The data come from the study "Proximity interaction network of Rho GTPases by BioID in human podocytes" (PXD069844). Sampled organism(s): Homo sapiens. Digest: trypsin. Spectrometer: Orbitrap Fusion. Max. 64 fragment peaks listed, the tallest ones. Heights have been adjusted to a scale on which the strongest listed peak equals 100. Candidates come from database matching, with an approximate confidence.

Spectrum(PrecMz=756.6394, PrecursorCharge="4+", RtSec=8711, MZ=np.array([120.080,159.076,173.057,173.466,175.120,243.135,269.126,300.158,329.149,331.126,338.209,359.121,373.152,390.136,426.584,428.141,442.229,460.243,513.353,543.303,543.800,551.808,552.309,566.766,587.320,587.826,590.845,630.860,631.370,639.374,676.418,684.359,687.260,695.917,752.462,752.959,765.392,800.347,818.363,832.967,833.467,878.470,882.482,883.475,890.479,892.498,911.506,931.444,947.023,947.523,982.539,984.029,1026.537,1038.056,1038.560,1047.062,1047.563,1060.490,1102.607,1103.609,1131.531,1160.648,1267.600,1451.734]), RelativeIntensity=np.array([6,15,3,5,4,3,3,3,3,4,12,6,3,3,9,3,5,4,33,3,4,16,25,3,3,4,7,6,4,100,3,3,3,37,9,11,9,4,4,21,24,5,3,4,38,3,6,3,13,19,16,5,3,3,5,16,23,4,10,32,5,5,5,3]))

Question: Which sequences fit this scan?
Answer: {"DGN(deam)ASGTTLLEALDC(cm)ILPPTRPTDKPLR": "95%"}

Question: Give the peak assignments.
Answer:
* 159.076 = int(AS)
* 173.057 = b2
* 175.120 = y1
* 243.135 = int(LE)
* 300.158 = int(ALD)
* 331.126 = a4
* 359.121 = b4
* 390.136 = int(LDC(cm))
* 426.584 = y11^3
* 428.141 = b5-H2O
* 442.229 = int(PTDK)
* 513.353 = y4
* 590.845 = y10^2
* 630.860 = y11-NH3^2
* 639.374 = y11^2
* 687.260 = b8-H2O
* 695.917 = y12^2
* 752.462 = y13^2
* 752.959 = y13^2 13C
* 800.347 = b9-H2O
* 818.363 = b9
* 832.967 = y14^2
* 833.467 = y14^2 13C
* 890.479 = y15^2
* 931.444 = b10
* 947.023 = y16^2
* 947.523 = y16^2 13C
* 982.539 = y17^2
* 1038.056 = y18-H2O^2
* 1038.560 = y18-NH3^2
* 1047.062 = y18^2
* 1047.563 = y18^2 13C
* 1060.490 = b11
* 1103.609 = y19^2
* 1131.531 = b12

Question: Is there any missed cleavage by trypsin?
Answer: Missed sites: 0.

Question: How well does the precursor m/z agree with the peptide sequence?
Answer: Expected m/z 756.6393; deviation +0.1 ppm.

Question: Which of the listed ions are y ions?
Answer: y1, y4, y10, y11, y12, y13, y14, y15, y16, y17, y18 and y19.

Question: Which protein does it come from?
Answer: Elongation factor 1-alpha 1 (EEF1A1, P68104), residues 220 to 247; it is shared, with other genes numbering 1.